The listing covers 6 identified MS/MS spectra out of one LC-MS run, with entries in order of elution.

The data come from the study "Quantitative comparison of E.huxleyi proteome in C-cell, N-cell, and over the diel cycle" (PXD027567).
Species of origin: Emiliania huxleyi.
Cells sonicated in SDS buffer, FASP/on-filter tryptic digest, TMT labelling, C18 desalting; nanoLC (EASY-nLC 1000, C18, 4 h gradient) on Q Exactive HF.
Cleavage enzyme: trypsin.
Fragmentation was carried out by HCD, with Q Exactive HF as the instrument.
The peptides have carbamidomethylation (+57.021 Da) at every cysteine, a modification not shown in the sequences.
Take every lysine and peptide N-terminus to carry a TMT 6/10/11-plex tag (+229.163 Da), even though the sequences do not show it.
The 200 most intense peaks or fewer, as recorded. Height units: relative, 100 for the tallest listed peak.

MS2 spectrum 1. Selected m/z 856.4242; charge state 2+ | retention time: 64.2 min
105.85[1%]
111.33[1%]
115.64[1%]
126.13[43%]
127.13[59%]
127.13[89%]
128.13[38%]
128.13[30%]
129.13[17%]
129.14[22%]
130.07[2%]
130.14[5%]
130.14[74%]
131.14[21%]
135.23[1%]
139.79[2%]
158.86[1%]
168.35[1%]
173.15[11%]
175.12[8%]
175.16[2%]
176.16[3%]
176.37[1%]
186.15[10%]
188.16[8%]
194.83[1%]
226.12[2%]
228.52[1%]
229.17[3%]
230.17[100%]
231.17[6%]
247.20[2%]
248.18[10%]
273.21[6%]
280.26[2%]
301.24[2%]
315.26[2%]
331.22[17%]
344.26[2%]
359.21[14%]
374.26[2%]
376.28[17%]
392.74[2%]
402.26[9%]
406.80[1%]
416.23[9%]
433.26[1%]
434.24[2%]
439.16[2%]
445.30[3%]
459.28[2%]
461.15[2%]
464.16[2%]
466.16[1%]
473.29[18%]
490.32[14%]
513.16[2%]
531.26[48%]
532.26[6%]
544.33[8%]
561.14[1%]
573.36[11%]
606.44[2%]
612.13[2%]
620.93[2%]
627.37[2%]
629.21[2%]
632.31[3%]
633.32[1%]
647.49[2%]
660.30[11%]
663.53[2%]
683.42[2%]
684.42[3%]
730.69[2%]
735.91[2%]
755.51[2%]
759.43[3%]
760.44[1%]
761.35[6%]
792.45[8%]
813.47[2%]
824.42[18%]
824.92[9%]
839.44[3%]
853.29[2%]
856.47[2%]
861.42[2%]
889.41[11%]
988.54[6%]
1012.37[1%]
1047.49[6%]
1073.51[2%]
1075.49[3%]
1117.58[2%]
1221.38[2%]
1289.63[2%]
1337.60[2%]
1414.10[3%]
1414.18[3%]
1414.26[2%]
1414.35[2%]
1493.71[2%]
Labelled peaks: reporter at 126.13 | reporter at 127.13 | reporter at 127.13 | reporter at 128.13 | reporter at 128.13 | reporter at 129.13 | reporter at 129.14 | reporter at 130.14 | reporter at 130.14 | reporter at 131.14 | cleaved tag at 230.17 | cleaved tag+i at 231.17 | a1 at 331.22 | b1 at 359.21 | y1 at 376.28 | b2 at 416.23 | y2-NH3 at 473.29 | y2 at 490.32 | b3 at 531.26 | b3+i at 532.26 | y3-CH4SO at 573.36 | a4 at 632.31 | a4+i at 633.32 | b4 at 660.30 | y4-CH4SO at 759.43 | y4-CH4SO+i at 760.44 | b5 at 761.35 | p-CH4SO²⁺ at 824.42 | p-CH4SO²⁺+i at 824.92 | a6 at 861.42 | b6 at 889.41 | y6-CH4SO at 988.54 | a7 at 1047.49 | b7 at 1075.49 | y7-CH4SO at 1117.58 | y9-CH4SO at 1289.63
Peptide: EGDETQWM(ox)NK
P(correct): 0.99

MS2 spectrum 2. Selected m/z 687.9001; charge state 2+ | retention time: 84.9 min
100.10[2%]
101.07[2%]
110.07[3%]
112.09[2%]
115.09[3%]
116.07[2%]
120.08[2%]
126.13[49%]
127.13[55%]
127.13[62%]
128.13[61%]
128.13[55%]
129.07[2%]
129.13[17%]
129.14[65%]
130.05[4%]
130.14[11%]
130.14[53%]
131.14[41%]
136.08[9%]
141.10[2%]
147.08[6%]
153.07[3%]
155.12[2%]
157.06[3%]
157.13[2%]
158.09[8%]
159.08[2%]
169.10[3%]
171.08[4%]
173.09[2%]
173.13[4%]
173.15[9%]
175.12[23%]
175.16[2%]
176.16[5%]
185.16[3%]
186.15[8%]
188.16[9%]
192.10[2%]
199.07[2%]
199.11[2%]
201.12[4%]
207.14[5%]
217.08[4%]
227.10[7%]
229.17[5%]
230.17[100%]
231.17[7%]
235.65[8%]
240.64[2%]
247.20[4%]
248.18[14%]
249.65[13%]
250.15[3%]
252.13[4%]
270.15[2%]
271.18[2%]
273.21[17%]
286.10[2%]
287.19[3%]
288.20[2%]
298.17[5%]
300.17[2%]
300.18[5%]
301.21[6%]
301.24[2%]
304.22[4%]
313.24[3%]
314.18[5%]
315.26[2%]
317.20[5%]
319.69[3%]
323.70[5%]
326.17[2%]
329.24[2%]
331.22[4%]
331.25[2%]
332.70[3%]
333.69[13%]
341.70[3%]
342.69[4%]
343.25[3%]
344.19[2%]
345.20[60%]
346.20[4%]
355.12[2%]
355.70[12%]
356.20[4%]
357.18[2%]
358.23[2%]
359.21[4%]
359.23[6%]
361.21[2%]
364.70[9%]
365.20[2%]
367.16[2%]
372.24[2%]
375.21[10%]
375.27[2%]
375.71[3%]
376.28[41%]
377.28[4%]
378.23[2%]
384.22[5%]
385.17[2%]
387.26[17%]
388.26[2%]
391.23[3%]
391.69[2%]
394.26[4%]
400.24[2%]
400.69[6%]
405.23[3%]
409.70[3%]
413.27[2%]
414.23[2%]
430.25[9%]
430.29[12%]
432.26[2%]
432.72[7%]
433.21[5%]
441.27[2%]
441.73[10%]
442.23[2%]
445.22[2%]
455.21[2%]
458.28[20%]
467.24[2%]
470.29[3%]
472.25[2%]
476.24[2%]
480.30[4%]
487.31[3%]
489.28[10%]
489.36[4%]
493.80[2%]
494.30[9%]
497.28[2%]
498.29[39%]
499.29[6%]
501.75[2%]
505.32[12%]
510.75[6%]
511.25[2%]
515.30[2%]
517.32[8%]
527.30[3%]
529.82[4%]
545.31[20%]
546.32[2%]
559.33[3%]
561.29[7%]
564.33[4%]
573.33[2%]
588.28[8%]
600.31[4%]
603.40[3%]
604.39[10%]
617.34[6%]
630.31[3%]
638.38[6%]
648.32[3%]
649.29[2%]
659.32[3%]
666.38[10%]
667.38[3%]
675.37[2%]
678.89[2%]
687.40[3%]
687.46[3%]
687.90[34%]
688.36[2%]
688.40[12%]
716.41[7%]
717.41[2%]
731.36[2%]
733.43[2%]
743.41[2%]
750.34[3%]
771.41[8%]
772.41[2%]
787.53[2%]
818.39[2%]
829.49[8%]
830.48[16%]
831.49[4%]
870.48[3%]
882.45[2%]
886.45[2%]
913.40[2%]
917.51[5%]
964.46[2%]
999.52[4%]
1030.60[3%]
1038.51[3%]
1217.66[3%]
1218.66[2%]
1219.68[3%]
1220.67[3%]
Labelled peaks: reporter at 126.13 | reporter at 127.13 | reporter at 127.13 | reporter at 128.13 | reporter at 128.13 | reporter at 129.13 | reporter at 129.14 | reporter at 130.14 | reporter at 130.14 | reporter at 131.14 | cleaved tag at 230.17 | cleaved tag+i at 231.17 | internal-LSP at 298.17 | a1 at 317.20 | internal-PEV at 326.17 | b1 at 345.20 | b1+i at 346.20 | y1 at 376.28 | y1+i at 377.28 | a2 at 430.29 | internal-PEVE at 455.21 | b2 at 458.28 | y2-H2O at 487.31 | y2 at 505.32 | a3 at 517.32 | b3-H2O at 527.30 | b3 at 545.31 | b3+i at 546.32 | y3 at 604.39 | p-H2O²⁺ at 678.89 | p²⁺ at 687.90 | p²⁺+i at 688.40 | y4-NH3 at 716.41 | y4-NH3+i at 717.41 | y4 at 733.43 | a5 at 743.41 | b5 at 771.41 | b5+i at 772.41 | y5 at 830.48 | y5+i at 831.49 | b6 at 870.48 | y6 at 917.51 | b7 at 999.52 | y7 at 1030.60
Peptide: DLSPEVEK
P(correct): 0.99

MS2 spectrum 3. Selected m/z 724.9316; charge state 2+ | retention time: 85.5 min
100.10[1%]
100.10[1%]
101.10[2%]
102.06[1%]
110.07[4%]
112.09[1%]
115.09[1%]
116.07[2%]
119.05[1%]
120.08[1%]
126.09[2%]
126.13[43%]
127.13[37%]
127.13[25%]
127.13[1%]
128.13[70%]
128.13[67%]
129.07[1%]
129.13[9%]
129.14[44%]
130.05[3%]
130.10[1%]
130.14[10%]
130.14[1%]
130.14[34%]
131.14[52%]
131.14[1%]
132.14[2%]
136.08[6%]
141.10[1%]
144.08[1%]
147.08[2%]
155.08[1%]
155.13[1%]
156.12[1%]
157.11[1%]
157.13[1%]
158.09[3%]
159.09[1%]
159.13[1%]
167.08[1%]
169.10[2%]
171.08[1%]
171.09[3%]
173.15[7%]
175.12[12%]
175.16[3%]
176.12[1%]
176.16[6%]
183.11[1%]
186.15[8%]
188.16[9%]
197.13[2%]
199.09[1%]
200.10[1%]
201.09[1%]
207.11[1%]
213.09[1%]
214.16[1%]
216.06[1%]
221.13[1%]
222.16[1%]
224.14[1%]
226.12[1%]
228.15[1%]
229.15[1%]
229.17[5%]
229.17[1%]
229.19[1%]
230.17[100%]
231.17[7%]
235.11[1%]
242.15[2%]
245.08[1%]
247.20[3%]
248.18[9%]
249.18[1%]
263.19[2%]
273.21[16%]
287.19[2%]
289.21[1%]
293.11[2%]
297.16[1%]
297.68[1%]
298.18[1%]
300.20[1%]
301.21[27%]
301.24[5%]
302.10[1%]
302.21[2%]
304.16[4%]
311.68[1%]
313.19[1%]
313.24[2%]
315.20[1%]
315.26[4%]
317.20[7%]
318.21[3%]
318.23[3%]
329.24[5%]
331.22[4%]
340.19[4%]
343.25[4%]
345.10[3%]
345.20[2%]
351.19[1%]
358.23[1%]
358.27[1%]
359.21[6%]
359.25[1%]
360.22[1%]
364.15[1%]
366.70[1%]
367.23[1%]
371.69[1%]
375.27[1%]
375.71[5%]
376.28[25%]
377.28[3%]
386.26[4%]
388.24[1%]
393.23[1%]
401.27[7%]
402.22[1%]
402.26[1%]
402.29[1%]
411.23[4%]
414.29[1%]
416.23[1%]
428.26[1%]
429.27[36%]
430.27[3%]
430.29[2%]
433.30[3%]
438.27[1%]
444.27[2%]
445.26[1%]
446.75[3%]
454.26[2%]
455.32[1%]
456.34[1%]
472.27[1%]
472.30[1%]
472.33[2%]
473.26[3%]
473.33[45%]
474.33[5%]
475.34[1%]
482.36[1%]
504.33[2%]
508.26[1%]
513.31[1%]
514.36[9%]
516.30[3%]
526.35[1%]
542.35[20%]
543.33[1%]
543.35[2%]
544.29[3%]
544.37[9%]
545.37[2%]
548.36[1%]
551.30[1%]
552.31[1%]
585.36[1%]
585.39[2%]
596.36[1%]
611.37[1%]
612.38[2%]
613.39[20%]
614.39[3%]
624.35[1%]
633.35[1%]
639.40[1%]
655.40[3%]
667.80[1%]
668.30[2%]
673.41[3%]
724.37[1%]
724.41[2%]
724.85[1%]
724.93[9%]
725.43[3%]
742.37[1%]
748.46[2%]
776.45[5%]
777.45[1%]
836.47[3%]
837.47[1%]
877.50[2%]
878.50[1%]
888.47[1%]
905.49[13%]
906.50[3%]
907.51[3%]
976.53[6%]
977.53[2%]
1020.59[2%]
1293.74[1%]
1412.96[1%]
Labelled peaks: Imm-E at 102.06 | reporter at 126.13 | reporter at 127.13 | reporter at 127.13 | reporter at 127.13 | reporter at 128.13 | reporter at 128.13 | reporter at 129.13 | reporter at 129.14 | reporter at 130.14 | reporter at 130.14 | reporter at 130.14 | reporter at 131.14 | reporter at 131.14 | reporter+i at 132.14 | Imm-Y at 136.08 | internal-AP-CO at 141.10 | internal-AP at 169.10 | internal-EA at 201.09 | internal-AY-CO at 207.11 | internal-QL-CO at 214.16 | cleaved tag at 230.17 | cleaved tag+i at 231.17 | internal-AY at 235.11 | internal-QL at 242.15 | a1 at 273.21 | internal-YE at 293.11 | b1 at 301.21 | b1+i at 302.21 | internal-QLA at 313.19 | y1-H2O at 358.27 | y1-NH3 at 359.25 | internal-AYE at 364.15 | y1 at 376.28 | y1+i at 377.28 | a2 at 401.27 | b2 at 429.27 | b2+i at 430.27 | y6²⁺ at 454.26 | y2-H2O at 455.32 | y2 at 473.33 | y2+i at 474.33 | a3 at 514.36 | y3-H2O at 526.35 | b3 at 542.35 | b3+i at 543.35 | y3 at 544.37 | y3+i at 545.37 | a4 at 585.39 | b4-NH3 at 596.36 | b4 at 613.39 | b4+i at 614.39 | y4-H2O at 655.40 | y4 at 673.41 | p²⁺ at 724.93 | p²⁺+i at 725.43 | a5 at 748.46 | b5 at 776.45 | b5+i at 777.45 | y5 at 836.47 | y5+i at 837.47 | a6 at 877.50 | a6+i at 878.50 | b6-NH3 at 888.47 | b6 at 905.49 | b6+i at 906.50 | y6 at 907.51 | b7 at 976.53 | b7+i at 977.53 | y7 at 1020.59
Peptide: AQLAYEAPK
P(correct): 0.99

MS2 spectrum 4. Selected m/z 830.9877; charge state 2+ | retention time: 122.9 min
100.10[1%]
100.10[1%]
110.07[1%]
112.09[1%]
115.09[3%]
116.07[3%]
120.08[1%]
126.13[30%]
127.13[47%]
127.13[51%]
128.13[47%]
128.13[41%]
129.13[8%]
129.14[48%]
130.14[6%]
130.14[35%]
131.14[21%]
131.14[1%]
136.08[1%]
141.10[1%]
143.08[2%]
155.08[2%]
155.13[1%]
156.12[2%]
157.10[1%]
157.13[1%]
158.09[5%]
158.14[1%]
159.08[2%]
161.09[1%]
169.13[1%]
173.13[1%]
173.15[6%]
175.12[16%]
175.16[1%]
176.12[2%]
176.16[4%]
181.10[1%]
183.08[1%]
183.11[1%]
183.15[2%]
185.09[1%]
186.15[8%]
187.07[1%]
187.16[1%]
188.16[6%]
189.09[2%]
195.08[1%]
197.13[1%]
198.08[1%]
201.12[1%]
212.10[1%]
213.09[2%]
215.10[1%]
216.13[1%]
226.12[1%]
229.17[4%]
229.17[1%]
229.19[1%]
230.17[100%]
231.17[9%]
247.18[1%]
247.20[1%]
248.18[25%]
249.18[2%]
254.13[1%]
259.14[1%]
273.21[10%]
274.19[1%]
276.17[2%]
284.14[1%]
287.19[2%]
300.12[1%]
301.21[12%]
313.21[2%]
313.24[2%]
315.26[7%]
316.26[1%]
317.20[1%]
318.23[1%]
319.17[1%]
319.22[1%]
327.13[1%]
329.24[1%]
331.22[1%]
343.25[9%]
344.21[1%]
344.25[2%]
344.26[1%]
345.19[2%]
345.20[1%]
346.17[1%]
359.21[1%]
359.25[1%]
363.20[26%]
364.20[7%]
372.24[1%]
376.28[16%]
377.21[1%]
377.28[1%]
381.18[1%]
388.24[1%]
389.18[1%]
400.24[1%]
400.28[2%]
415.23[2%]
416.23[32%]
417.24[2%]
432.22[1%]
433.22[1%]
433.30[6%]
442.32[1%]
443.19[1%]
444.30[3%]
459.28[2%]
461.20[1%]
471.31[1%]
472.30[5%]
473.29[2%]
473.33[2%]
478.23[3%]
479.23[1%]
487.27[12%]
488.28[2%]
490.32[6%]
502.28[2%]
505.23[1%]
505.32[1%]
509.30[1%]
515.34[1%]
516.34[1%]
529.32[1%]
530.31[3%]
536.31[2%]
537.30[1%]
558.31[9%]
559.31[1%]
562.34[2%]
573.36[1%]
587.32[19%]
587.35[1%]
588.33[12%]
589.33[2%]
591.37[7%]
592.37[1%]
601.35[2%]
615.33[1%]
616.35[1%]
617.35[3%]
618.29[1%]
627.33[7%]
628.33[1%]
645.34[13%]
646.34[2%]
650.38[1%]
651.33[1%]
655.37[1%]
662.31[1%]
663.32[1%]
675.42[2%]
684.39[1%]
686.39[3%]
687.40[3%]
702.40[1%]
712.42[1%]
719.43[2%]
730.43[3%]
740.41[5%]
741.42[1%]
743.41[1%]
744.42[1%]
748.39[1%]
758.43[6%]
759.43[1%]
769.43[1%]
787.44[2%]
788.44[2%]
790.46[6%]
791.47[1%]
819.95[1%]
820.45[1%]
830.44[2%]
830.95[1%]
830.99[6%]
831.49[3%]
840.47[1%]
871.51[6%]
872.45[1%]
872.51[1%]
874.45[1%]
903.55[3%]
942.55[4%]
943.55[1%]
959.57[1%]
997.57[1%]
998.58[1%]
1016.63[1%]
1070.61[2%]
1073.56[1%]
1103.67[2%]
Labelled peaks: reporter at 126.13 | reporter at 127.13 | reporter at 127.13 | reporter at 128.13 | reporter at 128.13 | reporter at 129.13 | reporter at 129.14 | reporter at 130.14 | reporter at 130.14 | reporter at 131.14 | reporter at 131.14 | cleaved tag at 230.17 | cleaved tag+i at 231.17 | a1 at 273.21 | b1 at 301.21 | y1-NH3 at 359.25 | y1 at 376.28 | y1+i at 377.28 | a2 at 388.24 | b2 at 416.23 | b2+i at 417.24 | a3 at 459.28 | y2-NH3 at 473.29 | b3 at 487.27 | b3+i at 488.28 | y2 at 490.32 | a4 at 530.31 | b4 at 558.31 | b4+i at 559.31 | y3-H2O at 573.36 | y3 at 591.37 | y3+i at 592.37 | a5 at 617.35 | b5-H2O at 627.33 | b5-H2O+i at 628.33 | b5 at 645.34 | b5+i at 646.34 | y4-NH3 at 702.40 | y4 at 719.43 | a6 at 730.43 | b6-H2O at 740.41 | b6-H2O+i at 741.42 | b6 at 758.43 | b6+i at 759.43 | y5 at 790.46 | y5+i at 791.47 | p²⁺ at 830.99 | p²⁺+i at 831.49 | b7 at 871.51 | b7+i at 872.51 | y6 at 903.55 | b8 at 942.55 | b8+i at 943.55 | y7 at 1016.63 | b9 at 1070.61 | y8 at 1103.67
Peptide: ADAASLIAQTNK
P(correct): 0.99
Probably co-isolated: IEDVTPIPSDSTR, charge 2, m/z 829.95; its peaks: y1 at 175.12 | y2 at 276.17 | y3 at 363.20 | b2 at 472.30 | y4 at 478.23 | b3 at 587.32 | y6 at 662.31 | b4 at 686.39 | b5 at 787.44 | y8 at 872.45 | b7 at 997.57

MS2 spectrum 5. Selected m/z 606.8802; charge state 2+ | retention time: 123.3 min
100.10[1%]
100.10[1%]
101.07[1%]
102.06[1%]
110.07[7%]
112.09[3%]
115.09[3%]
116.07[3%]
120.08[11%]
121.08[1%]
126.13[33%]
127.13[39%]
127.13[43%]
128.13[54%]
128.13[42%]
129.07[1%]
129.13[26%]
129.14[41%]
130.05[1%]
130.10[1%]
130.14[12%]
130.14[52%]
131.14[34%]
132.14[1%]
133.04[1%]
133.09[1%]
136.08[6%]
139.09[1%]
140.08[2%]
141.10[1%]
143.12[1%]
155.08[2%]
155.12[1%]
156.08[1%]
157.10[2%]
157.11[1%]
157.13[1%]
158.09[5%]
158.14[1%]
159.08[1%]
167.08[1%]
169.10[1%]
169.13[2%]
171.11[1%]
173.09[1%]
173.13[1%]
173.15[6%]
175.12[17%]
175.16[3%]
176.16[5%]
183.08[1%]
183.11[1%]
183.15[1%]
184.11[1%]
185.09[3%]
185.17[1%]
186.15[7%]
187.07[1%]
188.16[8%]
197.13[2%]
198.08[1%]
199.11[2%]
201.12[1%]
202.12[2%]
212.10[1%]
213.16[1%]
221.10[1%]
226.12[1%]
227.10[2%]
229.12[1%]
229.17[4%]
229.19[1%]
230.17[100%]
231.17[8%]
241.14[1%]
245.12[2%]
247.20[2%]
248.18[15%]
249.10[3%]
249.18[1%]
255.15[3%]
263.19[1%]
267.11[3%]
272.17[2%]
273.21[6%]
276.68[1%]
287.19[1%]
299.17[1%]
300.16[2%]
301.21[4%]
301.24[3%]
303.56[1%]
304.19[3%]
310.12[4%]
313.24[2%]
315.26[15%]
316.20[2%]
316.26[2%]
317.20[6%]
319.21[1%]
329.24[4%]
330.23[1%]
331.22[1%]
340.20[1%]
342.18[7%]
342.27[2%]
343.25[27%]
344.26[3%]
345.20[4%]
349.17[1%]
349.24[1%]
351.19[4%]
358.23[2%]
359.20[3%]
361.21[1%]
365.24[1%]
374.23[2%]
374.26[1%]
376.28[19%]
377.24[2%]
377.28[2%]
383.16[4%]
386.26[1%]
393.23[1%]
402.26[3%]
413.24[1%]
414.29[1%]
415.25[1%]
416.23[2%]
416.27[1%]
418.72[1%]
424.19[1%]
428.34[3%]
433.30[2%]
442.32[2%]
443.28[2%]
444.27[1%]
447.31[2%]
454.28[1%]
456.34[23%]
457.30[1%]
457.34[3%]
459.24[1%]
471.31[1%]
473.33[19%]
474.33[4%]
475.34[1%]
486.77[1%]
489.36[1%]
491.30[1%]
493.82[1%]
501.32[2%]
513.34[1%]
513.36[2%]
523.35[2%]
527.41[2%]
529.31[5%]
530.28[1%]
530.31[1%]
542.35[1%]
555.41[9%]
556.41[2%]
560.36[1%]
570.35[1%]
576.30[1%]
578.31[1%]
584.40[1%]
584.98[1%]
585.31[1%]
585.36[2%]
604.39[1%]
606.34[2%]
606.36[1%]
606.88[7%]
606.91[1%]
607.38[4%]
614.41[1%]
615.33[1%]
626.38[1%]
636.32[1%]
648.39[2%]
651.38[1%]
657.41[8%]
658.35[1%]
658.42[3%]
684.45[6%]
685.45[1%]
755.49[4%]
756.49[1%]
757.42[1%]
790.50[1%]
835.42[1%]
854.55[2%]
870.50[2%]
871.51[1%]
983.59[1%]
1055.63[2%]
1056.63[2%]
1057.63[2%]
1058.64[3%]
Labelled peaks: Imm-E at 102.06 | Imm-R-NH3 at 112.09 | reporter at 126.13 | reporter at 127.13 | reporter at 127.13 | reporter at 128.13 | reporter at 128.13 | reporter at 129.13 | reporter at 129.14 | reporter at 130.14 | reporter at 130.14 | reporter at 131.14 | reporter+i at 132.14 | y1-H2O at 157.11 | y1-NH3 at 158.09 | y1 at 175.12 | cleaved tag at 230.17 | cleaved tag+i at 231.17 | y2-NH3 at 245.12 | internal-VEA at 300.16 | a1 at 315.26 | a1+i at 316.26 | y3-NH3 at 342.18 | b1 at 343.25 | b1+i at 344.26 | y3 at 359.20 | internal-LVEA at 413.24 | a2 at 428.34 | b2 at 456.34 | b2+i at 457.34 | a3 at 527.41 | y5 at 529.31 | y5+i at 530.31 | b3 at 555.41 | b3+i at 556.41 | p²⁺ at 606.88 | p²⁺+i at 607.38 | y6 at 658.35 | b4 at 684.45 | b4+i at 685.45 | b5 at 755.49 | b5+i at 756.49 | y7 at 757.42 | b6 at 854.55 | y8 at 870.50 | y8+i at 871.51
Peptide: LLVEAVPSR
P(correct): 0.99

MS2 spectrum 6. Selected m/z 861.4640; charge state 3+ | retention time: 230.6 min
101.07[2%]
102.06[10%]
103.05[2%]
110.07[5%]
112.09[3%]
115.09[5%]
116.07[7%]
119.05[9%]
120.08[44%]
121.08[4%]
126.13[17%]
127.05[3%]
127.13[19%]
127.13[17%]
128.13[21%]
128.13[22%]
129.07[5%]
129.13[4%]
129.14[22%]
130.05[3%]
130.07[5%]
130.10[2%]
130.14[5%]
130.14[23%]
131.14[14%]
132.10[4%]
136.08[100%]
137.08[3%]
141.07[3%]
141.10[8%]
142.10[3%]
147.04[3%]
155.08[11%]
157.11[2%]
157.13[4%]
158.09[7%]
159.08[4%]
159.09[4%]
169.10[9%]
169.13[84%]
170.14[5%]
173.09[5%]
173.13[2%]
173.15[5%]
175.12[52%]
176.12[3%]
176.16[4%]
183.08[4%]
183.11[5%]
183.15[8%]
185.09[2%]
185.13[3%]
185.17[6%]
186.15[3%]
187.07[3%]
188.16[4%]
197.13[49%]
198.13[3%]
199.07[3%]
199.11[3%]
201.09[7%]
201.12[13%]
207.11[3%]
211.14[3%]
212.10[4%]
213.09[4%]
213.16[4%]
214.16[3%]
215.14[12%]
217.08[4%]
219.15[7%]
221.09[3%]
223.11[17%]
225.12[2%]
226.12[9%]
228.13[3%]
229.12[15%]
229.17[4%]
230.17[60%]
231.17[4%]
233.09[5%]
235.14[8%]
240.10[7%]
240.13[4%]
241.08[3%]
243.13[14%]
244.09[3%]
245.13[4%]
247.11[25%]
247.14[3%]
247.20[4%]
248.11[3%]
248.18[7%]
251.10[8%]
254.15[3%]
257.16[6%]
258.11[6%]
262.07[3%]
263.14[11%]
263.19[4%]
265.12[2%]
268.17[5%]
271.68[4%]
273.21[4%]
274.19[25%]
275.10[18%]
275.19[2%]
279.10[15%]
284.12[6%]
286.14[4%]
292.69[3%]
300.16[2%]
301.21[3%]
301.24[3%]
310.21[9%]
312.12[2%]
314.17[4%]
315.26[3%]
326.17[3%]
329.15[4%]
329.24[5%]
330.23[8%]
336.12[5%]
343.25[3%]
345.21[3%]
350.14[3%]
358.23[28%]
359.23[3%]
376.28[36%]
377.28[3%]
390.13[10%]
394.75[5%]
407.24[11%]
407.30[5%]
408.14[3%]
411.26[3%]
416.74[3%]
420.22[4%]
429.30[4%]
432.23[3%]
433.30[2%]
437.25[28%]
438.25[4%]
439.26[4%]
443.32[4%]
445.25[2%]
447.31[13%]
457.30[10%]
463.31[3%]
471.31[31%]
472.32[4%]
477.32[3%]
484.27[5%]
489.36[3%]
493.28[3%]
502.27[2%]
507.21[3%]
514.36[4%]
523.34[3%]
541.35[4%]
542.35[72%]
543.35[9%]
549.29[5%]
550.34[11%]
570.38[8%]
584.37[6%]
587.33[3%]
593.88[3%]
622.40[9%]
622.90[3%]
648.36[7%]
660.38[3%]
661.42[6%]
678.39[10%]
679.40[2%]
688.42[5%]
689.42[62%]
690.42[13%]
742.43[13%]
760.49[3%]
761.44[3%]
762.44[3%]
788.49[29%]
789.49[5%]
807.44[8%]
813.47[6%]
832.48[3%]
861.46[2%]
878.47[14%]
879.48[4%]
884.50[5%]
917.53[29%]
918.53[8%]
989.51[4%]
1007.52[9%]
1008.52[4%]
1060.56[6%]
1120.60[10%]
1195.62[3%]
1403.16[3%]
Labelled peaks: Imm-Q at 101.07 | Imm-E at 102.06 | Imm-R-NH3 at 112.09 | Imm-F at 120.08 | Imm-F+i at 121.08 | reporter at 126.13 | reporter at 127.13 | reporter at 127.13 | reporter at 128.13 | reporter at 128.13 | reporter at 129.13 | reporter at 129.14 | reporter at 130.14 | reporter at 130.14 | reporter at 131.14 | Imm-Y at 136.08 | Imm-Y+i at 137.08 | internal-AP-CO at 141.10 | y1-H2O at 157.11 | internal-LA-CO at 157.13 | y1-NH3 at 158.09 | internal-DA-CO at 159.08 | internal-AP at 169.10 | internal-PV-CO at 169.13 | internal-PV-CO+i at 170.14 | internal-EA-CO at 173.09 | y1 at 175.12 | y1+i at 176.12 | internal-EA-H2O at 183.08 | internal-LA at 185.13 | internal-VL-CO at 185.17 | internal-DA at 187.07 | internal-PV at 197.13 | internal-PV+i at 198.13 | internal-EA at 201.09 | internal-VE-CO at 201.12 | internal-VL at 213.16 | internal-LE-CO at 215.14 | internal-FV-CO at 219.15 | internal-LE-H2O at 225.12 | internal-VE at 229.12 | cleaved tag at 230.17 | cleaved tag+i at 231.17 | internal-YV-CO at 235.14 | internal-EQ-H2O at 240.10 | internal-LE at 243.13 | internal-FV at 247.14 | internal-YD-CO at 251.10 | y2-NH3 at 257.16 | internal-EQ at 258.11 | internal-YV at 263.14 | internal-APV at 268.17 | y2 at 274.19 | y2+i at 275.19 | internal-YD at 279.10 | internal-DAP at 284.12 | internal-PVL at 310.21 | internal-LEA at 314.17 | internal-AEQ at 329.15 | a1 at 330.23 | internal-YDA at 350.14 | b1 at 358.23 | b1+i at 359.23 | internal-EYD-H2O at 390.13 | internal-EYD at 408.14 | y3-NH3 at 420.22 | y3 at 437.25 | y3+i at 438.25 | internal-PVLE at 439.26 | a2 at 443.32 | b2 at 471.31 | b2+i at 472.32 | internal-VEYD at 507.21 | a3 at 514.36 | b3 at 542.35 | b3+i at 543.35 | y4 at 550.34 | a4 at 661.42 | y5 at 678.39 | y5+i at 679.40 | b4 at 689.42 | b4+i at 690.42 | a5 at 760.49 | b5 at 788.49 | b5+i at 789.49 | y6 at 807.44 | p³⁺ at 861.46 | y7 at 878.47 | y7+i at 879.48 | b6 at 917.53 | b6+i at 918.53 | y8-H2O at 989.51 | y8 at 1007.52 | y8+i at 1008.52 | y9 at 1120.60 | b8 at 1195.62
Peptide: QLAFVEYDAPVLEAEQLYVR
P(correct): 0.99